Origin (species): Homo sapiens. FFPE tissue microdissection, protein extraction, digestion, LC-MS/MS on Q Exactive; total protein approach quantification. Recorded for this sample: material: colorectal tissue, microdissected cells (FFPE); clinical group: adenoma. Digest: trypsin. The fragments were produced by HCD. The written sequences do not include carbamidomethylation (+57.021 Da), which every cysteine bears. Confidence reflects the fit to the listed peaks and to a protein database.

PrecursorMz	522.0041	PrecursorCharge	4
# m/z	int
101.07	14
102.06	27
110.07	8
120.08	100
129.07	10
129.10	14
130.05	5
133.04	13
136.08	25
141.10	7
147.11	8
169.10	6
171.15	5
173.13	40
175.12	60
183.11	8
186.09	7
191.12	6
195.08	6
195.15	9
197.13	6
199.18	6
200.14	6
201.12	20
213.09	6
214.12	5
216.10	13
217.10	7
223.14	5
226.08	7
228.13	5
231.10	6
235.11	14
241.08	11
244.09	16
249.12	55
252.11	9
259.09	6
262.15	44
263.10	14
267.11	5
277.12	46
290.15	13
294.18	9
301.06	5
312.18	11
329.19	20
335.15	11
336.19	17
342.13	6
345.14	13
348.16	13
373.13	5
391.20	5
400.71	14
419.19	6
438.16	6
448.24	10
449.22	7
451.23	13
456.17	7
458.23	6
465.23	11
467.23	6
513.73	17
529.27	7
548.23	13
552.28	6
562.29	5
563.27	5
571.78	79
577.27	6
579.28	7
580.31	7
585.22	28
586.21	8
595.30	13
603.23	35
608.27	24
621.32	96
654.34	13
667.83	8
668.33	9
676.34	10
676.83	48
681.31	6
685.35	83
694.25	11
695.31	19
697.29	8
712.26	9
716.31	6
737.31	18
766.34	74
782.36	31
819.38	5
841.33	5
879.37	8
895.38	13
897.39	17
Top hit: EETNEIQVVNEEPQRDR
ID confidence: very high, 99%
Mods: none
Chemical formula: C84H137N27O35
Precursor mass error: +4.9 ppm
Share of listed intensity explained: 38%
Protein: Golgi membrane protein 1 (GOLM1, Q8NBJ4)
Location: 253-269
Protein's organism: Homo sapiens
Observed mass: 2083.987 Da
Residues the ladder does not order: T3-E5, V9-N10, P13-R15
Explained peaks: 621.32 = y10++; 685.35 = y11++; 571.78 = y9++; 175.12 = y1; 676.83 = y11-NH3++; 603.23 = b5; 585.22 = b5-H2O; 102.06 = a1; 513.73 = y8-NH3++; 336.19 = y5++; 400.71 = y6++; 101.07 = Q immonium; 345.14 = int. ETN; 290.15 = y2; 654.34 = y5-NH3; 465.23 = y7++; 241.08 = b2-H2O; 676.34 = y11-H2O++; 456.17 = b4-H2O; 231.10 = a2; 259.09 = b2; 342.13 = b3-H2O; 716.31 = b6; 373.13 = int. NEE; 563.27 = y9-NH3++